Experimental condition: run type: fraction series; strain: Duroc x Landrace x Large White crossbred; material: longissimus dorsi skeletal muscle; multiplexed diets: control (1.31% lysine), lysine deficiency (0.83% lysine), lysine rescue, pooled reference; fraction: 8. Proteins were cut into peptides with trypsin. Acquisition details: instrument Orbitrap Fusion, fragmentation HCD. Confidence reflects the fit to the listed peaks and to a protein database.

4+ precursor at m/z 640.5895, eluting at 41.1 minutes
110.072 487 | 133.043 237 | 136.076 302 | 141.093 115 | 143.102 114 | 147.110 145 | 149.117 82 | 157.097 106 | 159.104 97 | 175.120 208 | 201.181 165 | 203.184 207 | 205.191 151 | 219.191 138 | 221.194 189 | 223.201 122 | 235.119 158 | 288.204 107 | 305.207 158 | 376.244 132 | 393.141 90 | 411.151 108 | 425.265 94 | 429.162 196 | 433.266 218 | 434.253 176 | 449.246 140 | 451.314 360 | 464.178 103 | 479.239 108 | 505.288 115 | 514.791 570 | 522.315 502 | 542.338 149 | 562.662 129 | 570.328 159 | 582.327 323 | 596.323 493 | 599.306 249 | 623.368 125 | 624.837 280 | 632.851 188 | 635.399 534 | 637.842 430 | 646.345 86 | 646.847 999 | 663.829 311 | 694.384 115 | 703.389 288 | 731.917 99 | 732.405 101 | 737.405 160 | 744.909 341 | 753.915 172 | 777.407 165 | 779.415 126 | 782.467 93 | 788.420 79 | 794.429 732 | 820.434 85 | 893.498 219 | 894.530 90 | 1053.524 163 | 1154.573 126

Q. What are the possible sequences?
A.
1. [+304.2054]-EIRPGGNYTITC[+57.0215]VGNTPHLR, 99%

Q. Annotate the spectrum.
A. 110.072 (imm(H)), 133.043 (imm(C(cam))), 136.076 (imm(Y)), 157.097 (int. VG), 175.120 (y1), 235.119 (int. PH), 288.204 (y2), 425.265 (y3), 434.253 (b1), 505.288 (y4-NH3), 514.791 (b7 2+), 522.315 (y4), 596.323 (b8 2+), 623.368 (y5), 637.842 (b9-H2O 2+), 646.847 (b9 2+), 694.384 (b10-H2O 2+), 703.389 (b10 2+), 737.405 (y6), 744.909 (b11-H2O 2+), 753.915 (b11 2+), 777.407 (y7-NH3), 794.429 (y7), 893.498 (y8), 1053.524 (y9), 1154.573 (y10)

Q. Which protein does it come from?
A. Titin (A0A480SN35), residues 1777 to 1796; number of other genes with the same peptide: 4.

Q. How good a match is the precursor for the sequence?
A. Taking 640.5905 as the calculated m/z, the error equals -1.6 ppm.

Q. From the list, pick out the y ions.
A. y1, y2, y3, y4, y5, y6, y7, y8, y9 and y10.

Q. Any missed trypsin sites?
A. No.